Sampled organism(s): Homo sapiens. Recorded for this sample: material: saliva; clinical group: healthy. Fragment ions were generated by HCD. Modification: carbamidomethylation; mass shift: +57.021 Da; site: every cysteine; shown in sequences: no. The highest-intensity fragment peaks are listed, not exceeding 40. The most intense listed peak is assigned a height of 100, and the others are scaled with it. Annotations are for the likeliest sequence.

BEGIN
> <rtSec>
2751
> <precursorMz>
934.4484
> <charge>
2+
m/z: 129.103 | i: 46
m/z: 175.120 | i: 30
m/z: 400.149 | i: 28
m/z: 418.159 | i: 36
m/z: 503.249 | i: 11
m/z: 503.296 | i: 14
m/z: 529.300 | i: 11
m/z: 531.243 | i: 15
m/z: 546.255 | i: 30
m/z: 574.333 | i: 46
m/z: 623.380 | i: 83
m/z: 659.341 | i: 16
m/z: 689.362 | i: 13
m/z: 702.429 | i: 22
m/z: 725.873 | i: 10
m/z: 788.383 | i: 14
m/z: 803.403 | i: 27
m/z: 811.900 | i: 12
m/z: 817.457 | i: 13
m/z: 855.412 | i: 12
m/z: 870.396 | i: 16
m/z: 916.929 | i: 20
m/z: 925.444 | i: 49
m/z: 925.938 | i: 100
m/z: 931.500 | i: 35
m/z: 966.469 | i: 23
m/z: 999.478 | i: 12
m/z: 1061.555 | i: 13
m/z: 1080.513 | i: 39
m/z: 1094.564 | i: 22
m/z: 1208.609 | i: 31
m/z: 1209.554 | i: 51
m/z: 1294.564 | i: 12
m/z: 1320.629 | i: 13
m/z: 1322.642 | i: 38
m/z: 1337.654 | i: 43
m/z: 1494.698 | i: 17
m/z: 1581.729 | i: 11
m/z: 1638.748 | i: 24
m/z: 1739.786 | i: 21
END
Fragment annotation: y1 +R = 175.120 | y4 +TQV = 503.296 | y5 +A = 574.333 | y6 +D = 689.362 | y7 +N = 803.403 | y8 +Y = 966.469 | y9 +N = 1080.513 | y10 +E = 1209.554 | y11 +I = 1322.642 | y13 +GD = 1494.698 | y14 +S = 1581.729 | y15 +G = 1638.748 | y16 +T = 1739.786 | y16 2+ = 870.396 | b6 = 546.255 | b7 +I = 659.341 | b8 +E = 788.383 | b12 = 1294.564 | precursor-H2O 2+ = 925.444 | precursor-NH3 2+ = 925.938
Shortlist: {"KTGSGDIENYNDATQVR": 0.99}
Modified residues: none; Calculated mass: 1866.8708 Da; Precursor mass error: +6.1 ppm; Share of listed intensity explained: 55%; Bonds covered: 13 of 16; Order taken from the database: G5-D6, T14-V16